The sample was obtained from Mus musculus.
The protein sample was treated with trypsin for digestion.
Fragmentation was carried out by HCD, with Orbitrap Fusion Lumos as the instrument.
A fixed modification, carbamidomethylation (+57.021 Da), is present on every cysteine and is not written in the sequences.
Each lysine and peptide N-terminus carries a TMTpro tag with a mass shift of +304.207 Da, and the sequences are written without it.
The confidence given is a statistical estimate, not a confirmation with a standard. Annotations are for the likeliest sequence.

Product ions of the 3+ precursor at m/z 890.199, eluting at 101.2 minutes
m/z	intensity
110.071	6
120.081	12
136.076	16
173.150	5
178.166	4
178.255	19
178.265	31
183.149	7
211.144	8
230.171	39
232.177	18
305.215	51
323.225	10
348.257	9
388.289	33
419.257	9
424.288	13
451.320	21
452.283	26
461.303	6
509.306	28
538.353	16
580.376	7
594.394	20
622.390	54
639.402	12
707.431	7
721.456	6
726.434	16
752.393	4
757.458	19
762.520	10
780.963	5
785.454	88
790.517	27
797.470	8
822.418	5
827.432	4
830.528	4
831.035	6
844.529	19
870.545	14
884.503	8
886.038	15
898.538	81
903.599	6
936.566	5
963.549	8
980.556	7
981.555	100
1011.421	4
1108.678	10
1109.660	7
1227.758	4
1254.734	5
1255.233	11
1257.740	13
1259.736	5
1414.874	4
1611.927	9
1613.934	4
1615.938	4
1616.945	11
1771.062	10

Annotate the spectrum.
imm. F 120.08 | imm. Y 136.08 | int(LP-CO) 183.15 | int(LP) 211.14 | whole tag 305.22 | a1 424.29 | y1 451.32 | b1 452.28 | b2 509.31 | y2 538.35 | int(FK) 580.38 | a3 594.39 | b3 622.39 | y3 639.40 | y8++ 707.43 | y4 726.43 | a4 757.46 | y9++ 780.96 | b4 785.45 | int(PLFK) 790.52 | y5 797.47 | b9++ 844.53 | a5 870.55 | y6 884.50 | y11++ 886.04 | b5 898.54 | b11++ 936.57 | y7-H2O 963.55 | y7 981.56 | b7 1108.68 | y11 1771.06

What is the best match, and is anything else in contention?
FGLYLPLFKPSASTSK [secure, 99%]

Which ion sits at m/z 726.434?
m/z 726.434 is due to y4, that is, the last 4 residues (STSK), charge 1+.

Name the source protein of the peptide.
Electrogenic aspartate/glutamate antiporter SLC25A13, mitochondrial (Slc25a13, Q9QXX4), residues 655 to 670.